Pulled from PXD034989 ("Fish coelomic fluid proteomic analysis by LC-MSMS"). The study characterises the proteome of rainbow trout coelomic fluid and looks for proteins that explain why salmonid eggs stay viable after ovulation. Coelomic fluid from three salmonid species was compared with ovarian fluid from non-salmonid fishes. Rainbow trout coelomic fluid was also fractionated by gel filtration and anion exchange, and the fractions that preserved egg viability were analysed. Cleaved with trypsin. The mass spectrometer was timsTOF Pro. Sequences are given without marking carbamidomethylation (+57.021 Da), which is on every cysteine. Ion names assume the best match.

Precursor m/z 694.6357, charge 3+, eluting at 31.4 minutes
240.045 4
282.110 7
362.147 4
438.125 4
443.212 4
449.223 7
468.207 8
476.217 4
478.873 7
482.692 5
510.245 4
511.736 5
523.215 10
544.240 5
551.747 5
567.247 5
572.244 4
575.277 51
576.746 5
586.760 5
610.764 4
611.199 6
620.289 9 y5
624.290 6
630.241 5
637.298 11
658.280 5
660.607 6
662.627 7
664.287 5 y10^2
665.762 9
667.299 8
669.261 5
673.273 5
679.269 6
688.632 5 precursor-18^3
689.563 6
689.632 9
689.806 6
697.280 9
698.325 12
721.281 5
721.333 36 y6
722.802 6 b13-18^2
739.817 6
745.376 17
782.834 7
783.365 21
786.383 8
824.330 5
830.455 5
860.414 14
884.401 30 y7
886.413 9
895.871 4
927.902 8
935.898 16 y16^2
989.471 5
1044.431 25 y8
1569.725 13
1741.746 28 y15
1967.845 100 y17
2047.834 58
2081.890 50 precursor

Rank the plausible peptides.
NPEGDKGGPWCYTTDQEK - high

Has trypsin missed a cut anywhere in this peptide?
Missed cleavage count: 1; located after K6.